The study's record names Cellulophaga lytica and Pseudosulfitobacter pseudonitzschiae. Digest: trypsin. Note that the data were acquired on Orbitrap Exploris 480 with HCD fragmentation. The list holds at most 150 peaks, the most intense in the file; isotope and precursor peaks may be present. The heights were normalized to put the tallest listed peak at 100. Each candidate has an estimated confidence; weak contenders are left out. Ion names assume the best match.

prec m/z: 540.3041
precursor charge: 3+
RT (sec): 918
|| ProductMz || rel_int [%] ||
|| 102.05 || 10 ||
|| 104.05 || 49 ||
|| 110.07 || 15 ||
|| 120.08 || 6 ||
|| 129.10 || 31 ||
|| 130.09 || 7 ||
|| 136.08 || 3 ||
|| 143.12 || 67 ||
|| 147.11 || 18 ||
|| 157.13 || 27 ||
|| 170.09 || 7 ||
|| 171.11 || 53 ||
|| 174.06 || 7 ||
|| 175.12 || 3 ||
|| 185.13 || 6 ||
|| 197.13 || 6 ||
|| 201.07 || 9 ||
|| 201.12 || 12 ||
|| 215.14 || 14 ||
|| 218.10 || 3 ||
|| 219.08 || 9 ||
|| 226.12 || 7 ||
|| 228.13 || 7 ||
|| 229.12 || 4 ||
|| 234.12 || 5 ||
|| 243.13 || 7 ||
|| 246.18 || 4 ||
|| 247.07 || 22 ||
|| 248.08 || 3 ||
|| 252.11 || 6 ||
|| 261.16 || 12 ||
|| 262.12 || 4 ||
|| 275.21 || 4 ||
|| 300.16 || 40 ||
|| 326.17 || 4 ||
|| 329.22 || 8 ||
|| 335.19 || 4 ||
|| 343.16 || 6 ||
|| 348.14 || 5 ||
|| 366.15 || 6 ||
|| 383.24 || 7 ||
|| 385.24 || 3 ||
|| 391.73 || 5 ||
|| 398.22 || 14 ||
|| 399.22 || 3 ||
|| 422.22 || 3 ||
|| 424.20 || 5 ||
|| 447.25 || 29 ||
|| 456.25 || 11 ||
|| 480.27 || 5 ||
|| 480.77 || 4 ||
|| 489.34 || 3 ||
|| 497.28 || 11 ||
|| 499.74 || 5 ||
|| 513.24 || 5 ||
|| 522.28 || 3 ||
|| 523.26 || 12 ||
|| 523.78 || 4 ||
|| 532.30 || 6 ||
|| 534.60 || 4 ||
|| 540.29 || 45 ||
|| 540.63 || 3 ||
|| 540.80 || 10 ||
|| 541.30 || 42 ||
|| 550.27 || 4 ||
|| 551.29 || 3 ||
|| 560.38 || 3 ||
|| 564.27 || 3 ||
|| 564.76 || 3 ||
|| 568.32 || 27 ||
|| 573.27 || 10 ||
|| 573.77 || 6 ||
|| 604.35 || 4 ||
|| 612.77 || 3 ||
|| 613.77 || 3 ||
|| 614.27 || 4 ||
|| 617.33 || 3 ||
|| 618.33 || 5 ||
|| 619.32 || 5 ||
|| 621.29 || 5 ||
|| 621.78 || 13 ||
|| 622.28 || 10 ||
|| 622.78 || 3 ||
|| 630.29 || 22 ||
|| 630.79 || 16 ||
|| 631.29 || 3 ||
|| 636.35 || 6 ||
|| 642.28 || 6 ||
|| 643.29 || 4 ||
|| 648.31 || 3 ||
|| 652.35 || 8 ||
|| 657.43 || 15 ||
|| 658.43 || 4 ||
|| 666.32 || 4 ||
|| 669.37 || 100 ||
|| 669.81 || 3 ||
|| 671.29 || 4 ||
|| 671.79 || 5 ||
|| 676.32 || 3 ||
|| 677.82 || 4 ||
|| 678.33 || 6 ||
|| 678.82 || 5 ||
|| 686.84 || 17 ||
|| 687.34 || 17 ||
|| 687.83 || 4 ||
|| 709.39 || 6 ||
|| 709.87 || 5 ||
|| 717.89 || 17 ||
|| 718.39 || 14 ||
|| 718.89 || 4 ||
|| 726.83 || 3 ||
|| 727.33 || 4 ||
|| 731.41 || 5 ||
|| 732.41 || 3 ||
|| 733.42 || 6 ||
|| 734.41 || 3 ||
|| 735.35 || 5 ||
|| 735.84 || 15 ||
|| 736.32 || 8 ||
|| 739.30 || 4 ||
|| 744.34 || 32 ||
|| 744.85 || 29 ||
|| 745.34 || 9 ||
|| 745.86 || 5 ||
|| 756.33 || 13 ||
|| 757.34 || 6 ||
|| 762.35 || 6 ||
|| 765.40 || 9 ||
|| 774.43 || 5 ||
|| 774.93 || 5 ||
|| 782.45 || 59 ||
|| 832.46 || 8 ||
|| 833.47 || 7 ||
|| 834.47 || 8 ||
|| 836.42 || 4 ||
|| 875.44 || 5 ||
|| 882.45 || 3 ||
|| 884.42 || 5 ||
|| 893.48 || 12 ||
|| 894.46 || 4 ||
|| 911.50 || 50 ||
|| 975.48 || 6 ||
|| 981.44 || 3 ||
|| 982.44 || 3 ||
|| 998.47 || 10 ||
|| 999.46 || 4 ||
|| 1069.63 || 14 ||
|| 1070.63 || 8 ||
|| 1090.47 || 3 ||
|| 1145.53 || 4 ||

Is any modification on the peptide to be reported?
None to report.

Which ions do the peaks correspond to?
ion	m/z
immonium H	110.07
y1-H2O	129.10
y1-NH3	130.09
y1	147.11
a2	157.13
b2	185.13
y2	275.21
y6²⁺	329.22
y4	489.34
a5	522.28
b5	550.27
y5	560.38
b6-NH3	630.29
b6-NH3+i	631.29
y12-NH3²⁺	652.35
y6	657.43
y6+i	658.43
y13²⁺	717.89
y13²⁺+i	718.39
b7-H2O	744.34
b7	762.35
y14²⁺	774.43
y14²⁺+i	774.93
b8	875.44
y10	1069.63
y10+i	1070.63

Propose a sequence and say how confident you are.
- ALNNHPDISPATIKK	99%
Likely co-fragmented peptide: GLEITANHVK (2+), giving b2 171.11, y2 246.18, b3 300.16, y3 383.24, y4 497.28, y5 568.32, y6 669.37, y7 782.45, b8 836.42, y8 911.50